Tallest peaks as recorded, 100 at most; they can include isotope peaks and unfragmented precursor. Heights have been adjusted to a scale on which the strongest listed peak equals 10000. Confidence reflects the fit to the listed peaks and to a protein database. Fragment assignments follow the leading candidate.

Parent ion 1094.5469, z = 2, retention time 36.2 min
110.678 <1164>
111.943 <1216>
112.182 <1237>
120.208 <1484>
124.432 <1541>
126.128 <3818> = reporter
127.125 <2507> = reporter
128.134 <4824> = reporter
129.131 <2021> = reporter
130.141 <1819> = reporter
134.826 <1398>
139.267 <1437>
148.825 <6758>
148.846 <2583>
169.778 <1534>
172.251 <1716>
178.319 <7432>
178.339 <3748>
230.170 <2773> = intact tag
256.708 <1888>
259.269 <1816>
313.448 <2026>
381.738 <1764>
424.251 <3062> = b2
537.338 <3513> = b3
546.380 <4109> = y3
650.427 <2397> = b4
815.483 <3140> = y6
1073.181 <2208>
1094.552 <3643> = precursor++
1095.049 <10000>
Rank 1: [TMT6plex]-GHIISDGGC[Carbamidomethyl]SC[Carbamidomethyl]PGDVAK[TMT6plex]
Reliability: 90%
Mass error: -1.2 ppm
Bonds covered: 5 of 16
Organism: Homo sapiens
Observed mass: 2187.079 Da

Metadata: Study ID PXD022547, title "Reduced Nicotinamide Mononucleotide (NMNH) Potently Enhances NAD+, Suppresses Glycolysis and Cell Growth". The sample material stems from Homo sapiens. Protein cleavage by trypsin. Data were collected with HCD fragmentation on Orbitrap Fusion Lumos.